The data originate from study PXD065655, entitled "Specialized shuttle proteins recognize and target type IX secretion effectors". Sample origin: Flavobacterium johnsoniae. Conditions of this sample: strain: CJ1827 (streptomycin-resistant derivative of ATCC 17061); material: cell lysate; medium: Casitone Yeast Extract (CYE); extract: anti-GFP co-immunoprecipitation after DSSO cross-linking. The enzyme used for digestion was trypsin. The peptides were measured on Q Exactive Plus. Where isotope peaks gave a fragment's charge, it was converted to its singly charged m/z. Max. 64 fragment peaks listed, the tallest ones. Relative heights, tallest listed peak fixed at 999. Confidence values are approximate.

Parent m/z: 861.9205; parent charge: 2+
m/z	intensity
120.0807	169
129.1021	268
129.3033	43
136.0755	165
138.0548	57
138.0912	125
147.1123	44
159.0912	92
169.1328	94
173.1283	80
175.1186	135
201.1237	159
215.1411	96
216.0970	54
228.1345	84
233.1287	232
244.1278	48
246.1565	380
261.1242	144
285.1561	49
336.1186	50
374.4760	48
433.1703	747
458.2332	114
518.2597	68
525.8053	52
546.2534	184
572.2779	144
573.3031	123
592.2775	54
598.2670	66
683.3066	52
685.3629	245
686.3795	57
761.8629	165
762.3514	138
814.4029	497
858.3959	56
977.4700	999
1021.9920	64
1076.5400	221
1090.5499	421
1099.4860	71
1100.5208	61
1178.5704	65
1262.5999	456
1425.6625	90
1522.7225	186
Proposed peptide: VTPYD(cam)IYELNPDAR
ID confidence: 0.75
Labelled peaks: 136.0755 = immonium Y | 173.1283 = a2+ | 175.1186 = y1+ | 201.1237 = b2+ | 228.1345 = int LN | 233.1287 = int PY-CO | 246.1565 = y2+ | 261.1242 = int PY | 336.1186 = int YD(cam) | 433.1703 = int PYD(cam) | 458.2332 = y4+ | 546.2534 = int PYD(cam)I | 572.2779 = y5+ | 685.3629 = y6+ | 761.8629 = y12++ | 814.4029 = y7+ | 977.4700 = y8+ | 1090.5499 = y9+ | 1262.5999 = y10+ | 1425.6625 = y11+ | 1522.7225 = y12+